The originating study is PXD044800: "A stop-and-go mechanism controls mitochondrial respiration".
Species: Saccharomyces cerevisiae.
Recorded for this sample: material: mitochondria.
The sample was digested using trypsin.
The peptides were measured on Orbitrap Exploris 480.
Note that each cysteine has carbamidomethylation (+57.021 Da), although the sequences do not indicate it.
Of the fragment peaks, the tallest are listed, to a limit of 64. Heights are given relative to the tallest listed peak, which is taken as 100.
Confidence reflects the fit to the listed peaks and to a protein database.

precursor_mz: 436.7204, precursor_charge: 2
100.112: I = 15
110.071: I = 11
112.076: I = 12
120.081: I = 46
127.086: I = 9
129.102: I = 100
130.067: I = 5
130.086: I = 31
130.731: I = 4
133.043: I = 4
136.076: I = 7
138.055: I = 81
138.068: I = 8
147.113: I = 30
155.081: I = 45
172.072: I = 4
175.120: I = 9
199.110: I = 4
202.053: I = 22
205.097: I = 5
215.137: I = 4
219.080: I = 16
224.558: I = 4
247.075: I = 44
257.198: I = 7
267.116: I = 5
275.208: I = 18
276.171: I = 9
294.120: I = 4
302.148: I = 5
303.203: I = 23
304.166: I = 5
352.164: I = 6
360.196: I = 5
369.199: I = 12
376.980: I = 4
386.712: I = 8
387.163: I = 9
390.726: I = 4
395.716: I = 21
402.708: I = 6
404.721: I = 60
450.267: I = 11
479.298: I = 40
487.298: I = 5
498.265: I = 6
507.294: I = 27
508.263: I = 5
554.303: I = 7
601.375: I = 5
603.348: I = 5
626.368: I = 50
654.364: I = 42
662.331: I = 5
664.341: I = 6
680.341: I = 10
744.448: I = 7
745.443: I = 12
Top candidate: AM[+15.9949]FGFK[+27.9949]K
Confidence: 45%
Not ruled out: [+27.9949]-AM[+15.9949]FGFKK (confidence 35%); anything else (confidence 20%)
Protein: ADP,ATP carrier protein 2 (PET9, P18239) | Protein positions: 113-119 | Organism: Saccharomyces cerevisiae | Measured neutral mass: 871.426 Da
Annotation for the first candidate:
  120.081 Imm-F
  129.102 y1-18
  130.086 y1-17
  147.113 y1
  155.081 b2-64
  219.080 b2
  302.148 b3-64
  303.203 y2
  352.164 int(FGF)
  404.721 parent-64(2+)
  450.267 y3
  507.294 y4
  654.364 y5
  662.331 b6-64